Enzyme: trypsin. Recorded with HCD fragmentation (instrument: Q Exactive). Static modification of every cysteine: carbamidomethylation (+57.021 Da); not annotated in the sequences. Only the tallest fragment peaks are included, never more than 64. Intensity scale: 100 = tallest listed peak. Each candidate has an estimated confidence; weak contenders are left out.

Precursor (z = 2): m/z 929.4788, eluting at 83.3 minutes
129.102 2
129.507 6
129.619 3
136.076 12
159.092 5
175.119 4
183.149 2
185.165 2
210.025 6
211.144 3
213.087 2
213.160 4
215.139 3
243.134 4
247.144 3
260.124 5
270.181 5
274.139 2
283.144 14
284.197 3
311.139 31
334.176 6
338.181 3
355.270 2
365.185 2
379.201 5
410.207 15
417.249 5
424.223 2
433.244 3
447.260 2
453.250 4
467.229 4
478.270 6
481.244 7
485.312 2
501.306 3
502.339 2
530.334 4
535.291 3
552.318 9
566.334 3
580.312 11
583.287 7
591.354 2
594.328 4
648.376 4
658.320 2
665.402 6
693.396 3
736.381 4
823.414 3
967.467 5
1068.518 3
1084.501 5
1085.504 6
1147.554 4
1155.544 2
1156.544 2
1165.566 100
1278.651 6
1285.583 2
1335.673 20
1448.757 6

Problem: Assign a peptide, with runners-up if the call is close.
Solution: YFVLGLPTGSSPLGMYR
Probability: 99%

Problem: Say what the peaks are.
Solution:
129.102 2 none
129.507 6 none
129.619 3 none
136.076 12 imm. Y
159.092 5 none
175.119 4 y1
183.149 2 int(LP-CO)
185.165 2 int(VL-CO)
210.025 6 none
211.144 3 int(LP)
213.087 2 none
213.160 4 int(VL)
215.139 3 none
243.134 4 none
247.144 3 int(FV)
260.124 5 none
270.181 5 int(VLG)
274.139 2 none
283.144 14 a2
284.197 3 int(LGL)
311.139 31 b2
334.176 6 none
338.181 3 y2
355.270 2 none
365.185 2 none
379.201 5 none
410.207 15 b3
417.249 5 int(FVLG)
424.223 2 none
433.244 3 none
447.260 2 none
453.250 4 none
467.229 4 none
478.270 6 none
481.244 7 none
485.312 2 none
501.306 3 none
502.339 2 none
530.334 4 none
535.291 3 none
552.318 9 a5
566.334 3 none
580.312 11 b5
583.287 7 y11++
591.354 2 none
594.328 4 none
648.376 4 none
658.320 2 none
665.402 6 a6
693.396 3 b6
736.381 4 y6
823.414 3 y7
967.467 5 y9
1068.518 3 y10
1084.501 5 none
1085.504 6 none
1147.554 4 y11-H2O
1155.544 2 none
1156.544 2 none
1165.566 100 y11
1278.651 6 y12
1285.583 2 none
1335.673 20 y13
1448.757 6 y14

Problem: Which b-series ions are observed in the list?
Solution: b2, b3, b5 and b6.

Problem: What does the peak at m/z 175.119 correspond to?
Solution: The ion y1 gives the peak at m/z 175.119; it corresponds to the last residue (R), charge 1+.

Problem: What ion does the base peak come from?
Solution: The peak at m/z 1165.566 is y11: the last 11 residues (PTGSSPLGMYR), charge 1+.